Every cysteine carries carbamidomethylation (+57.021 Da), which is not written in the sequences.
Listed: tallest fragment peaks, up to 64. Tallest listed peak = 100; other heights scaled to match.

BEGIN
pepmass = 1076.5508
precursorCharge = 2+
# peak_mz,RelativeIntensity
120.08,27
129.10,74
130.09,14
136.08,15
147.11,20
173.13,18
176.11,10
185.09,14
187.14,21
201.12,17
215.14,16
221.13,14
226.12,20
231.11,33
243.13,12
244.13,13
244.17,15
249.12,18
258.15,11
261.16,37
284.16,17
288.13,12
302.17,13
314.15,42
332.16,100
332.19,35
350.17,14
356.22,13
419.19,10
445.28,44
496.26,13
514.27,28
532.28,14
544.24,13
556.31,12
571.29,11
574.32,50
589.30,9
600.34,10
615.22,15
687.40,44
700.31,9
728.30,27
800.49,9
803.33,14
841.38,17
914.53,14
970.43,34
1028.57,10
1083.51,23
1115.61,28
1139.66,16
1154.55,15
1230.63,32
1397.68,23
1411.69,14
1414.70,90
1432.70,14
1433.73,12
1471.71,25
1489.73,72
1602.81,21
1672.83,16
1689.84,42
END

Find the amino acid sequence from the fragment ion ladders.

Precursor m/z 1076.5508 at 2+ works out to 2151.087 Da neutral mass.

y series, read from the C-terminus, starting from water plus a proton (19.018):
y1 147.11: +128.09 = K
y2 261.16: +114.05 = N
y3 332.19: +71.03 = A
y4 445.28: +113.09 = L/I
y5 574.32: +129.04 = E
y6 687.40: +113.08 = L/I
y7 800.49: +113.09 = L/I
y8 914.53: +114.04 = N
y9 1028.57: +114.04 = N
y10 1115.61: +87.04 = S
y11 1230.63: +115.02 = D
y(n) 1432.70: +202.07 = maybe A + M, or D + S; order not shown
y(n) 1489.73: +57.03 = G
y(n) 1602.81: +113.08 = L/I
y(n) 1689.84: +87.03 = S
Step from the last y ion to MH+: 462.25 = a stretch that the mass alone does not identify

For the b series, read from the N-terminus and start from a proton (1.007):
b2 249.12: +248.11 = maybe F + T; order not shown
b3 350.17: +101.05 = T

The complement of y 1689.84 lies 113.09 from b 350.17: L/I

From these steps alone: <248.11>TLSLG<202.07>DSNNLLELANK. Any L could be I.

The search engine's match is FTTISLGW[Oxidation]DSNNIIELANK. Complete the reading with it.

FT accounts for the 248.11 gap (calc. 248.116).
W[Oxidation] accounts for the 202.07 gap (calc. 202.074).
The peptide's calculated mass is 2151.085 Da.

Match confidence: 99%
Peaks accounted for: 120.08 (F immonium), 129.10 (y1-H2O+), 130.09 (y1-NH3+), 147.11 (y1+), 173.13 (int IS-CO), 187.14 (int TI-CO), 201.12 (int IS), 215.14 (int TI), 221.13 (a2+), 231.11 (b2-H2O+), 243.13 (int IE), 244.13 (y2-NH3+), 249.12 (b2+), 258.15 (int SLG), 261.16 (y2+), 284.16 (int TIS-H2O), 302.17 (int TIS), 332.16 (b3-H2O+), 332.19 (y3+), 350.17 (b3+), 356.22 (int IIE), 445.28 (y4+), 532.28 (b5-H2O+), 556.31 (y5-H2O+), 574.32 (y5+), 687.40 (y6+), 800.49 (y7+), 914.53 (y8+), 1028.57 (y9+), 1115.61 (y10+), 1230.63 (y11+), 1414.70 (y12-H2O+), 1432.70 (y12+), 1471.71 (y13-H2O+), 1489.73 (y13+), 1602.81 (y14+), 1672.83 (y15-NH3+), 1689.84 (y15+)